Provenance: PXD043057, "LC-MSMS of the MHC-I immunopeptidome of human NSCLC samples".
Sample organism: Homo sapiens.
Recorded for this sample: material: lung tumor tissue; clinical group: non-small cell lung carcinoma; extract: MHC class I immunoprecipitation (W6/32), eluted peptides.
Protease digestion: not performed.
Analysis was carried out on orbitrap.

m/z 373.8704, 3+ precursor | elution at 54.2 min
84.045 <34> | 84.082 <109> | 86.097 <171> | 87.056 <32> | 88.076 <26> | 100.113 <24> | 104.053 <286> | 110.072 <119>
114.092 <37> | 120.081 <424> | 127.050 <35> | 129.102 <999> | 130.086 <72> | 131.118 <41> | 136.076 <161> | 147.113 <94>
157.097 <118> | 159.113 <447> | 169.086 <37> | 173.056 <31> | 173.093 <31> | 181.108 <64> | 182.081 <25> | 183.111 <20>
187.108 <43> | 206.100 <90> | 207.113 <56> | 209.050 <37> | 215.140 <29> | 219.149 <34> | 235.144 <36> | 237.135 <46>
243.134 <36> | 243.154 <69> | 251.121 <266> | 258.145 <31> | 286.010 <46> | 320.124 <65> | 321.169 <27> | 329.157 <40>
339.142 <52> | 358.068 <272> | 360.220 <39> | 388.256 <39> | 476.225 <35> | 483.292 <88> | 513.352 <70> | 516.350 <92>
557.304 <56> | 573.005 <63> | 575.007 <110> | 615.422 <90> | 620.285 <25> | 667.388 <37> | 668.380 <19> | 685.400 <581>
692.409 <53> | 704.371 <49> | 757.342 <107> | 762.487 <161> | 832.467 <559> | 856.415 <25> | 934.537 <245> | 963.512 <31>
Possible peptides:
  GVMFGDRPLK (almost certain, 99%)
Formula: C50H82N14O13S
Precursor mass error: -1.1 ppm
Bonds covered: 5 of 9
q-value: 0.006
Source protein: Splicing regulatory glutamine/lysine-rich protein 1 (SREK1, Q8WXA9)
Interpreted peaks:
84.045 <34> <?> | 84.082 <109> <immonium K-NH3> | 86.097 <171> <immonium L/I> | 87.056 <32> <?> | 88.076 <26> <?> | 100.113 <24> <?> | 104.053 <286> <immonium M> | 110.072 <119> <?>
114.092 <37> <?> | 120.081 <424> <immonium F> | 127.050 <35> <?> | 129.102 <999> <a2+> | 130.086 <72> <y1-NH3+> | 131.118 <41> <?> | 136.076 <161> <?> | 147.113 <94> <y1+>
157.097 <118> <b2+> | 159.113 <447> <?> | 169.086 <37> <?> | 173.056 <31> <int. GD> | 173.093 <31> <?> | 181.108 <64> <?> | 182.081 <25> <?> | 183.111 <20> <?>
187.108 <43> <?> | 206.100 <90> <?> | 207.113 <56> <?> | 209.050 <37> <?> | 215.140 <29> <?> | 219.149 <34> <?> | 235.144 <36> <?> | 237.135 <46> <?>
243.134 <36> <?> | 243.154 <69> <?> | 251.121 <266> <?> | 258.145 <31> <?> | 286.010 <46> <?> | 320.124 <65> <int. FGD> | 321.169 <27> <?> | 329.157 <40> <int. GDR>
339.142 <52> <?> | 358.068 <272> <?> | 360.220 <39> <?> | 388.256 <39> <?> | 476.225 <35> <int. FGDR> | 483.292 <88> <?> | 513.352 <70> <y4+> | 516.350 <92> <?>
557.304 <56> <?> | 573.005 <63> <?> | 575.007 <110> <?> | 615.422 <90> <?> | 620.285 <25> <?> | 667.388 <37> <y6-H2O+> | 668.380 <19> <?> | 685.400 <581> <y6+>
692.409 <53> <?> | 704.371 <49> <?> | 757.342 <107> <?> | 762.487 <161> <?> | 832.467 <559> <y7+> | 856.415 <25> <?> | 934.537 <245> <?> | 963.512 <31> <y8+>